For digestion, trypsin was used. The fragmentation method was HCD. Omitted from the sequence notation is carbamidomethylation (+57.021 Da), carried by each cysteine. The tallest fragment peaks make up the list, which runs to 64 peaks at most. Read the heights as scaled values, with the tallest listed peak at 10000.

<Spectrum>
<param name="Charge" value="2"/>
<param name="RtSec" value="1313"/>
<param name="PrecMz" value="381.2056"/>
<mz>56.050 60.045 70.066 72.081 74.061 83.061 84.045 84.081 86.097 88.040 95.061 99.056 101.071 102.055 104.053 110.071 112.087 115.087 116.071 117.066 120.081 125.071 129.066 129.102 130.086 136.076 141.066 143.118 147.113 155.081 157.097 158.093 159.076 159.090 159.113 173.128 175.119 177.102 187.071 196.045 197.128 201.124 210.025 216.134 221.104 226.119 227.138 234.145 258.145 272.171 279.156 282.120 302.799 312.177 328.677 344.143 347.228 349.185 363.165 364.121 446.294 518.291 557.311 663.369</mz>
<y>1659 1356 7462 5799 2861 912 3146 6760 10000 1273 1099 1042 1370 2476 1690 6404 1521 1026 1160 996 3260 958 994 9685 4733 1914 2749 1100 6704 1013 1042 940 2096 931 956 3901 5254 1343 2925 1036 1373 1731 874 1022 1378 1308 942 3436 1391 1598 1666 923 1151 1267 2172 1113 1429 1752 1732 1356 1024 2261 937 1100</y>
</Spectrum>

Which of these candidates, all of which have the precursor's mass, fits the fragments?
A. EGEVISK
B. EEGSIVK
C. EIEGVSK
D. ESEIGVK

It's A: EGEVISK. Looking at matched b and y ions, we get 5 for A, 2 for B, 2 for C and 1 for D.

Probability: 98%
Assigned peaks:
y(1)+	147.113
y(2)+	234.145
y(3)+	347.228
y(4)+	446.294
b(2)+	187.071
y(1)-H2O+	129.102
y(1)-NH3+	130.086
y(2)-H2O+	216.134
a(1)+	102.055
a(2)+	159.076
imm S	60.045
imm V	72.081
imm E-H2O	84.045
imm K-NH3	84.081
imm L/I	86.097